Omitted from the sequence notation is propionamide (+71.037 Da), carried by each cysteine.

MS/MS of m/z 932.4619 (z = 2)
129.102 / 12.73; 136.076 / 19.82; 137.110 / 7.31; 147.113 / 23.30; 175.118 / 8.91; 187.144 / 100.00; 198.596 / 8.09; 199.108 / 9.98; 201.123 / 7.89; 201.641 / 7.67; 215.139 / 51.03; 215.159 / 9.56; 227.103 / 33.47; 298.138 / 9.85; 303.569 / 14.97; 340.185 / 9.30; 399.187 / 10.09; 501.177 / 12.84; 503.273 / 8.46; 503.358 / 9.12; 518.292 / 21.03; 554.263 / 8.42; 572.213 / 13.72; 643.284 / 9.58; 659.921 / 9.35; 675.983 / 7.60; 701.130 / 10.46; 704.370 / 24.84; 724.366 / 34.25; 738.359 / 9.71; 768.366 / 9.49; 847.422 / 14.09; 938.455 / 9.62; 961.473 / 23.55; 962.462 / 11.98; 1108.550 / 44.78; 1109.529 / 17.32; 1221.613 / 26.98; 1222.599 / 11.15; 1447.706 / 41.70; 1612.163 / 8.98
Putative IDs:
1. TLSDPELFNE(+14.02)WTGNVK	90%
Modifications: methylation on E10 | Molecular formula: C84H126N20O28 | Error: +2.3 ppm | Bond coverage: 9 of 15 | Taxon: Bos taurus | Measured neutral mass: 1862.909 Da | Residues whose order the peaks leave open: T1-L2, S3-D4, P5-E6, T12-V15
Marked peaks: 147.113 (y1), 518.292 (y5), 704.370 (y6), 847.422 (y7), 961.473 (y8), 1108.550 (y9), 1221.613 (y10), 1447.706 (y12), 724.366 (y12(2+)), 215.139 (b2), 643.284 (b6), 129.102 (y1-H2O), 399.187 (b4-H2O), 738.359 (b7-H2O), 187.144 (a2), 199.108 (internal PE-CO), 201.123 (internal LS), 227.103 (internal PE), 340.185 (internal PEL)

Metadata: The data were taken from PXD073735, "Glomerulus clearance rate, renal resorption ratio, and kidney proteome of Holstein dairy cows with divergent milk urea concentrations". Species sampled: Bos taurus. Sample details: strain: German Holstein; material: kidney cortex and medulla; medium: total mixed ration, 15% crude protein. Digest: trypsin. Instrument for these spectra: Q Exactive HF.